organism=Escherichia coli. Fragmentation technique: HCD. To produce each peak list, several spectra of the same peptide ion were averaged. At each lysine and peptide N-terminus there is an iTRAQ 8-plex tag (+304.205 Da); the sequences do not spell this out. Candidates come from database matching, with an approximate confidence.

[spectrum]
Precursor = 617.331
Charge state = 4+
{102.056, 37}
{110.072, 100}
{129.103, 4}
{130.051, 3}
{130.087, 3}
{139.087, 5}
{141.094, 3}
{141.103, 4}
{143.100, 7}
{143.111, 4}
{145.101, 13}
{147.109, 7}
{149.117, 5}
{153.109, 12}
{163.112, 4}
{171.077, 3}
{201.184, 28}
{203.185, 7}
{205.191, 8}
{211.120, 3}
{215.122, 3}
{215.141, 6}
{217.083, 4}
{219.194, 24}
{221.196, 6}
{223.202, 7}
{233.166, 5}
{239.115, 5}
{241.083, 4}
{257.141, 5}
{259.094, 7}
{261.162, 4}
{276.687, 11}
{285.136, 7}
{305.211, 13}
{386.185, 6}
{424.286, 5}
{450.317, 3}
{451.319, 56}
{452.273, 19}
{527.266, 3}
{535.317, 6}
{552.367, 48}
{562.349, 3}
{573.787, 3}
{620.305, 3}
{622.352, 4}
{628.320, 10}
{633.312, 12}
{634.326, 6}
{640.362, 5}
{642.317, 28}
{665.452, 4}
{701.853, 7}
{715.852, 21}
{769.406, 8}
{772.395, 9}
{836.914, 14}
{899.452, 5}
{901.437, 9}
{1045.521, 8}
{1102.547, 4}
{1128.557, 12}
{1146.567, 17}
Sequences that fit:
1) FTSEEFTHFLEELTK [99%]
Formula: C100[13C]14H172N24[15N]2O34
Theoretical neutral mass: 2465.2940 Da
Share of listed intensity explained: 68%
Bond coverage: 11 of 14
Protein: Enolase (eno, P0A6P9)
Location: 268-282
Residues the ladder does not order: F1-S3, E5-F6
Marked peaks:
  102.056 imm. E
  110.072 imm. H
  211.120 internal TH-CO
  215.141 internal LT
  217.083 internal SE
  233.166 internal FL-CO
  239.115 internal TH
  241.083 internal EE-H2O
  257.141 internal HF-CO
  259.094 internal EE
  261.162 internal FL
  276.687 y2 2+
  285.136 internal HF
  305.211 cleaved tag
  386.185 internal FTH
  424.286 a1
  451.319 y1
  527.266 internal HFLE
  535.317 b2-H2O
  552.367 y2
  622.352 b3-H2O
  633.312 b8-H2O 2+
  640.362 b3
  642.317 b8 2+
  665.452 y3
  715.852 b9 2+
  769.406 b4
  772.395 b10 2+
  836.914 b11 2+
  901.437 b12 2+
  1045.521 b6
  1128.557 b7-H2O
  1146.567 b7